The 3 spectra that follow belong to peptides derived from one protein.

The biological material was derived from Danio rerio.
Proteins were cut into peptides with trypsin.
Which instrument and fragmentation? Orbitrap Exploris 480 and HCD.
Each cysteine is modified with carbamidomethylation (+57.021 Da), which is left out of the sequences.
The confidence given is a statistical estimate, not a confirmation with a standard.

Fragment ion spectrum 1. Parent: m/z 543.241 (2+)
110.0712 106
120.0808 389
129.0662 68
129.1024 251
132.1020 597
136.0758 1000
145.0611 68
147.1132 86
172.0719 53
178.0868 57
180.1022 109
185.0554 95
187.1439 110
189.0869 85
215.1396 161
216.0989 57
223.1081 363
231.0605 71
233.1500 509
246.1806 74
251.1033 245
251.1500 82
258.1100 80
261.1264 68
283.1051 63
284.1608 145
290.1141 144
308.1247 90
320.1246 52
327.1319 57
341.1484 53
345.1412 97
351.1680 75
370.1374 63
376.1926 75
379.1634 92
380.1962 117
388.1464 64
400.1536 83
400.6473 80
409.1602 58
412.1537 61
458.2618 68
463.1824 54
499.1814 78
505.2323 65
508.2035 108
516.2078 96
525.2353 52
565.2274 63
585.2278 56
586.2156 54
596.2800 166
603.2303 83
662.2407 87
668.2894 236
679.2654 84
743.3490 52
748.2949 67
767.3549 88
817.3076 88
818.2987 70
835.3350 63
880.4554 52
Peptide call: YSGAEGNSSTL
Confidence: 0.99
Assignments: 129.0662 = internal GA, 132.1020 = y1, 136.0758 = Imm-Y, 145.0611 = internal SG, 172.0719 = internal GN, 189.0869 = internal ST, 215.1396 = y2-H2O, 216.0989 = internal SGA, 223.1081 = a2, 233.1500 = y2, 251.1033 = b2, 258.1100 = internal GAE, 290.1141 = b3-H2O, 308.1247 = b3, 345.1412 = internal SGAE, 351.1680 = a4, 379.1634 = b4, 388.1464 = internal EGNS, 508.2035 = b5, 565.2274 = b6, 662.2407 = b7-NH3, 679.2654 = b7, 748.2949 = b8-H2O

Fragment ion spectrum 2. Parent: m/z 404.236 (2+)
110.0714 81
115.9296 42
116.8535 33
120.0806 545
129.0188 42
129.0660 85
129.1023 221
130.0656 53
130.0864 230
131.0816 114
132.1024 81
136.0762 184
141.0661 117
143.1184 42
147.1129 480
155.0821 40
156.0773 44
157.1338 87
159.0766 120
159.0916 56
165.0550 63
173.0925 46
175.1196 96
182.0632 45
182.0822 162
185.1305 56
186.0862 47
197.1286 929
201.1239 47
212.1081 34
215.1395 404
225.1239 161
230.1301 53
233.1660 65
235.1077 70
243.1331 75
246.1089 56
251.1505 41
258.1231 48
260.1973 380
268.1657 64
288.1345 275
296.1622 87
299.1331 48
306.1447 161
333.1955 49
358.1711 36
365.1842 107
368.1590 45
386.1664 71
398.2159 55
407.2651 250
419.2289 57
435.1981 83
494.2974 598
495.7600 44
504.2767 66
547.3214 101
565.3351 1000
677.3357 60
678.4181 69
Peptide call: ELASFLK
Confidence: 0.99
Assignments: 120.0806 = Imm-F, 129.1023 = y1-H2O, 130.0864 = y1-NH3, 131.0816 = internal AS-CO, 141.0661 = internal AS-H2O, 147.1129 = y1, 157.1338 = internal LA-CO, 159.0766 = internal AS, 185.1305 = internal LA, 215.1395 = a2, 225.1239 = b2-H2O, 235.1077 = internal SF, 243.1331 = b2, 260.1973 = y2, 288.1345 = internal ASF-H2O, 296.1622 = b3-H2O, 306.1447 = internal ASF, 407.2651 = y3, 419.2289 = internal LASF, 494.2974 = y4, 547.3214 = y5-H2O, 565.3351 = y5, 678.4181 = y6

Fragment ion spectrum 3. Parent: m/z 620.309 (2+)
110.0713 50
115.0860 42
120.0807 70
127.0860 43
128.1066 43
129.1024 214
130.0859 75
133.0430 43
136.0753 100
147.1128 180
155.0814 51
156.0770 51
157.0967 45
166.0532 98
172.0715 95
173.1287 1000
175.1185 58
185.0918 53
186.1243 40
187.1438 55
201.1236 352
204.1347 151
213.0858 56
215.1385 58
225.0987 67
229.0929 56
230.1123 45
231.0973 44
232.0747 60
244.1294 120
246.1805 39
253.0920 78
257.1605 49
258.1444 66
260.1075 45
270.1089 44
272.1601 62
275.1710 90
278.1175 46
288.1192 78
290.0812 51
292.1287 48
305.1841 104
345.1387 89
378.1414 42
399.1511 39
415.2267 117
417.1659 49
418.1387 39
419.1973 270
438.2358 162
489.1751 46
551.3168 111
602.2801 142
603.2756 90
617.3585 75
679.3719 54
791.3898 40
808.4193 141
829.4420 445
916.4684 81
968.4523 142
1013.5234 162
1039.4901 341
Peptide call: SIACEQLYQK
Confidence: 0.99
Assignments: 129.1024 = y1-H2O, 130.0859 = y1-NH3, 133.0430 = Imm-C(cam), 136.0753 = Imm-Y, 147.1128 = y1, 173.1287 = a2, 201.1236 = b2, 232.0747 = internal AC, 257.1605 = y2-H2O, 258.1444 = y2-NH3, 272.1601 = b3, 275.1710 = y2, 290.0812 = internal CE, 292.1287 = internal YQ, 418.1387 = internal CEQ, 438.2358 = y3, 489.1751 = internal ACEQ, 551.3168 = y4, 679.3719 = y5, 791.3898 = y6-NH3, 808.4193 = y6, 968.4523 = y7, 1039.4901 = y8

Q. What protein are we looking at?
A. Protein S100 (s100a10b, Q7ZVA4).

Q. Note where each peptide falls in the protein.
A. YSGAEGNSSTL (19-29), ELASFLK (41-47), SIACEQLYQK (83-92).

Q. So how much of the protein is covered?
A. The peptides include 28 of the 100 residues of the protein (28%).